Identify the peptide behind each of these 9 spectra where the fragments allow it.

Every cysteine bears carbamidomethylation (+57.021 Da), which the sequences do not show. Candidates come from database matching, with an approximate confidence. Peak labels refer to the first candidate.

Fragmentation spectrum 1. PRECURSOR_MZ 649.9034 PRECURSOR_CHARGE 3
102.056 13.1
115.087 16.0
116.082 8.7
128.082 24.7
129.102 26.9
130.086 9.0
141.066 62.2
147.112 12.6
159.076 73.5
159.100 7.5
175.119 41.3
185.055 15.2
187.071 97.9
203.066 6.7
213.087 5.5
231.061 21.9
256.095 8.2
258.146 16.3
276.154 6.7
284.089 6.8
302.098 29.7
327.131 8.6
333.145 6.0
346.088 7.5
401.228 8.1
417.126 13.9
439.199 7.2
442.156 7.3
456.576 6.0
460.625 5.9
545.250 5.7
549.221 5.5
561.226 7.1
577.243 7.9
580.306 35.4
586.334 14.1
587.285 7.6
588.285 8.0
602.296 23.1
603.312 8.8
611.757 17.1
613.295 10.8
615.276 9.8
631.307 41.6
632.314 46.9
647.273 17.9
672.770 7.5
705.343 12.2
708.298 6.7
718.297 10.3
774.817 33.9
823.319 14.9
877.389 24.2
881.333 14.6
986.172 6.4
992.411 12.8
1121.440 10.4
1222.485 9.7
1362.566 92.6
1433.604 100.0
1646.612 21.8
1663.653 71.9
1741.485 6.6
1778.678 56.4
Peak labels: none made
Proposed sequence: no confident match
Observed mass: 1946.688 Da

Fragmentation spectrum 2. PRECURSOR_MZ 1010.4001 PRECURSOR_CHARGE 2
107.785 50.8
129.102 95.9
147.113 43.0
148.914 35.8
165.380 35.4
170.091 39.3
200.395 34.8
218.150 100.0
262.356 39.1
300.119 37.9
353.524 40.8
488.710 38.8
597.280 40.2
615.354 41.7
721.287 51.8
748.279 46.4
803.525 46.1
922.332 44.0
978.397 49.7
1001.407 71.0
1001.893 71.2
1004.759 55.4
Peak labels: none made
Proposed sequence: no reliable match
Observed mass: 2018.786 Da

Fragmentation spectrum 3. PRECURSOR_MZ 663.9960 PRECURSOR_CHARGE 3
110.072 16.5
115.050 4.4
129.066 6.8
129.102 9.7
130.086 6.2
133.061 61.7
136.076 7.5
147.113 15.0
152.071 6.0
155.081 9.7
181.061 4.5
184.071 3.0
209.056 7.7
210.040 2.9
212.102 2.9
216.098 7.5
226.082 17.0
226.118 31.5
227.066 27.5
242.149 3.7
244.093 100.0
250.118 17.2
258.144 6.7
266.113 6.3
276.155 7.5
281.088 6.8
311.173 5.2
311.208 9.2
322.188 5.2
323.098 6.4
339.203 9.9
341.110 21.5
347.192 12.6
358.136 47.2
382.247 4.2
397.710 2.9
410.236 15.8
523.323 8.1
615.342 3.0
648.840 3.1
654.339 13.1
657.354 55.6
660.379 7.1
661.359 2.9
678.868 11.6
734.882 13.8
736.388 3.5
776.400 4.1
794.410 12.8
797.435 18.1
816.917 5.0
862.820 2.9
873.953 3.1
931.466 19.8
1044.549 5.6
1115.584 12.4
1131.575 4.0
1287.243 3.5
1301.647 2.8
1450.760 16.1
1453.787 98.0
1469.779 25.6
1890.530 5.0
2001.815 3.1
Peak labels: none made
Proposed sequence: no reliable match
Observed mass: 1988.966 Da

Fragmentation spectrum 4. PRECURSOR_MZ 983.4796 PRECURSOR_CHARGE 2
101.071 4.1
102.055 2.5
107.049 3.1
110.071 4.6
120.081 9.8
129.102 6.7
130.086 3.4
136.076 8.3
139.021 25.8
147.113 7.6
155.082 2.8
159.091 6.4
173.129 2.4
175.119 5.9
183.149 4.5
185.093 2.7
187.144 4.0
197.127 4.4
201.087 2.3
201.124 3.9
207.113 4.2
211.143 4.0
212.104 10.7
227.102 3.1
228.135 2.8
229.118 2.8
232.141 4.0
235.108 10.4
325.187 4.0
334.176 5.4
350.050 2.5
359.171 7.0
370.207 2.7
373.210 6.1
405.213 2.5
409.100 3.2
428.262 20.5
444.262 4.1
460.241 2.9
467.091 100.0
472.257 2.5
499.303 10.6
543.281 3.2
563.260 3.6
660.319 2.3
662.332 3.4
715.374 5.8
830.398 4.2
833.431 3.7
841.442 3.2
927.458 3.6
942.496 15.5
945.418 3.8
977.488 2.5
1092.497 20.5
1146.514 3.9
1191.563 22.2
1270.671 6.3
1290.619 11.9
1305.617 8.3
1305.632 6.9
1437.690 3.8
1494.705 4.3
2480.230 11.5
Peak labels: none made
Proposed sequence: no peptide assigned
Observed mass: 1964.945 Da

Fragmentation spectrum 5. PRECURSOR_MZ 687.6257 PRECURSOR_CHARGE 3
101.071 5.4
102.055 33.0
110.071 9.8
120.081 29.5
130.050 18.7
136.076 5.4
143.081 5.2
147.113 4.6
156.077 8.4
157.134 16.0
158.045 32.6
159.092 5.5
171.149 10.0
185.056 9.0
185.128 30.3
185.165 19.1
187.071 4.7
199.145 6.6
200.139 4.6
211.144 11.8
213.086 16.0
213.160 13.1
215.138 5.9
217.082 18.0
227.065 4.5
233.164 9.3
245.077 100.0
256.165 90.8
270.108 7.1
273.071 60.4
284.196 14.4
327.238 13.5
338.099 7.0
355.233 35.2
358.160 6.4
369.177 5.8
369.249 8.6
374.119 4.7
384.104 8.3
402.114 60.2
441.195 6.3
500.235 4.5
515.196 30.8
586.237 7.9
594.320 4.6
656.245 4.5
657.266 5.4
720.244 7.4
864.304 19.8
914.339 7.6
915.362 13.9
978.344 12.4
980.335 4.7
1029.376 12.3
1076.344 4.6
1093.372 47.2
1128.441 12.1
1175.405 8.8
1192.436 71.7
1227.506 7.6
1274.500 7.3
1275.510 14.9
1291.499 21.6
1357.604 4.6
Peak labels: none made
Proposed sequence: no confident match
Observed mass: 2059.855 Da

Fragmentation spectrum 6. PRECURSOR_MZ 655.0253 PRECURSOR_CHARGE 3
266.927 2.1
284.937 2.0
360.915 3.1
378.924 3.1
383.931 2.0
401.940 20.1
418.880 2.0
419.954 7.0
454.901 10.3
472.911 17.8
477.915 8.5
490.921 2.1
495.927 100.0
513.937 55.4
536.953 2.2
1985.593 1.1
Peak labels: none made
Proposed sequence: no reliable match
Observed mass: 1962.054 Da

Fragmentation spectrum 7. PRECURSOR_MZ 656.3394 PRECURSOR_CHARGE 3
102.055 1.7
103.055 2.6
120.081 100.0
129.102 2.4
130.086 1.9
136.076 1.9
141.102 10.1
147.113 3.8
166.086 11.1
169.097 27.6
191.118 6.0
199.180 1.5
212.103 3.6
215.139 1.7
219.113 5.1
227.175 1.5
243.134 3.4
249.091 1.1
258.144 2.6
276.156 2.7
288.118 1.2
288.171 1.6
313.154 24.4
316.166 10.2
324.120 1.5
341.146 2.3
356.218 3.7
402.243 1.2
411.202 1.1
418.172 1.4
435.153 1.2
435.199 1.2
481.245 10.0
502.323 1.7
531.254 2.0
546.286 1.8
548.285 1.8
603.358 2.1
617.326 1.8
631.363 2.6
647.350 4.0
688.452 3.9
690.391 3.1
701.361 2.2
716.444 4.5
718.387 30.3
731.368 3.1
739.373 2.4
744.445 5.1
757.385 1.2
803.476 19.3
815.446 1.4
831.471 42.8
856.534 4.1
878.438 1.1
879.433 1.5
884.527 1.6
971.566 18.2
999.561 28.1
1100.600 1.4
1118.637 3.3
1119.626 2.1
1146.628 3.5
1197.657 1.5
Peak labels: 120.081 imm. F, 147.113 y1, 731.368 y7, 276.156 y2, 258.144 y2-H2O, 129.102 y1-H2O, 739.373 b6-H2O, 130.086 y1-NH3, 617.326 y6, 546.286 y5, 102.055 imm. E, 757.385 b6, 411.202 b3-NH3, 878.438 y8
Proposed sequence: QWLIDTLFAFNAGNVEK at M+1 - good
Intensity explained: 28% | Backbone bonds with an ion: 7 of 16 | Observed mass: 1965.996 Da (M+1 peak)

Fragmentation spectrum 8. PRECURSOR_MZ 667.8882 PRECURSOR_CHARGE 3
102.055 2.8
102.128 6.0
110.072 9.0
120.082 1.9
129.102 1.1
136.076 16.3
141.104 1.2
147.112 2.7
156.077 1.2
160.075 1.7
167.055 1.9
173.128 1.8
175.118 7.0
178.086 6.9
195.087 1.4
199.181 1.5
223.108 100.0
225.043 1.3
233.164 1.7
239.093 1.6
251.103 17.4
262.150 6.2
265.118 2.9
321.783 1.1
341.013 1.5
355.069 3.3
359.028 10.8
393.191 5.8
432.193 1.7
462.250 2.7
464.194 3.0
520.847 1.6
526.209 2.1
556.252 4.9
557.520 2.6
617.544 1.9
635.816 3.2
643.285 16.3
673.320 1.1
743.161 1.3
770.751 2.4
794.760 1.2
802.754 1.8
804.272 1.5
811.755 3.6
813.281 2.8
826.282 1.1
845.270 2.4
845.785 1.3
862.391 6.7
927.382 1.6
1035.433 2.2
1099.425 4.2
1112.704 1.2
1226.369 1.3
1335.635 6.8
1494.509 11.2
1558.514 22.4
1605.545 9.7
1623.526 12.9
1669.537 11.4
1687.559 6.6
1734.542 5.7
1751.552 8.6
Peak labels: none made
Proposed sequence: unidentified
Observed mass: 2000.643 Da

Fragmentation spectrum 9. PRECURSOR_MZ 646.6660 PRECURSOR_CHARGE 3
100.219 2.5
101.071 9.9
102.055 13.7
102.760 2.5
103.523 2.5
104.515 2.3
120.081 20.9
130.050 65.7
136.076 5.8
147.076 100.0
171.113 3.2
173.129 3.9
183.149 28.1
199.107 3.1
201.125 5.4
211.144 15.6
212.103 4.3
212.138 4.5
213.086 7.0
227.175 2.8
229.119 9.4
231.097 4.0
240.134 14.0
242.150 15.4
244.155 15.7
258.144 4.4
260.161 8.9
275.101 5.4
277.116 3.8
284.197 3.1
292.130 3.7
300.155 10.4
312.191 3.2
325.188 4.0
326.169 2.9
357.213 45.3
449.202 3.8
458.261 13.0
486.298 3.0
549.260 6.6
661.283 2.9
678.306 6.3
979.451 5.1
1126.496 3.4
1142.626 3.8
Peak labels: none made
Proposed sequence: unknown
Observed mass: 1936.976 Da

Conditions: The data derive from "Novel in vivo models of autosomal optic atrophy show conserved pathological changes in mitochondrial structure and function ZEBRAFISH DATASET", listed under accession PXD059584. The sample under study is from Danio rerio. Enzyme used for proteolysis: trypsin. Note that the instrument was Q Exactive. Peaks come from MaxQuant's processed lists, in which most multiply charged fragments are given as 1+.